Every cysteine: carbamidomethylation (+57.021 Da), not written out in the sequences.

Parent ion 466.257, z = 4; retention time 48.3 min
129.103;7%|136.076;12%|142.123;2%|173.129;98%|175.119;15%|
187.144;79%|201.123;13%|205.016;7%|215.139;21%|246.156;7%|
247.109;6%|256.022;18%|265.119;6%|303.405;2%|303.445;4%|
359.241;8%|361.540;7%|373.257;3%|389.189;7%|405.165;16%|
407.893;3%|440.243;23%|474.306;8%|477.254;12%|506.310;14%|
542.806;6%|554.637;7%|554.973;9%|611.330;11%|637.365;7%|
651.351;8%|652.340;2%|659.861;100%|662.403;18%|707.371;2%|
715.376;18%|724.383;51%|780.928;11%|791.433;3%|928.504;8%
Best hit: TVTIEPHRHEGVFIAR, 99%
Modified residues: none | Elemental formula: C83H132N26O23 | Monoisotopic mass: 1860.9959 Da | Matched intensity: 80% | Bonds covered: 13 of 15 | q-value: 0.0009 | Protein match: rRNA 2'-O-methyltransferase fibrillarin (Dvir\GJ21690, B4LL69) | Protein's organism: Drosophila virilis | Neutral mass: 1860.999 Da | Residues whose order the peaks leave open: T1-V2, G11-V12
Identified fragments: 173.129 = a2, 175.119 = y1, 187.144 = int. TI-CO, 201.123 = b2, 215.139 = int. TI, 246.156 = y2, 359.241 = y3, 407.893 = y10^3, 440.243 = y11^3, 506.310 = y4, 542.806 = y9^2, 554.637 = y14^3, 554.973 = y14^3 M+1, 611.330 = y10^2, 651.351 = y11-NH3^2, 659.861 = y11^2, 662.403 = y6, 715.376 = y12-H2O^2, 724.383 = y12^2, 780.928 = y13^2, 791.433 = y7, 928.504 = y8

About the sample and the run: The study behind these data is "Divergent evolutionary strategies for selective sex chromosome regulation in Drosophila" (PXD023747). This one is from Drosophila virilis. FLAG pull-down; on-bead trypsin digestion, reduction, alkylation, desalting; Ultimate 3000 nanoLC, 15 cm ReproSil C18-AQ column, 50-min acetonitrile gradient; Q Exactive HF, data-dependent top-10 acquisition, label-free. Enzymatic digestion was performed using trypsin. Fragmentation: HCD; instrument: Q Exactive HF.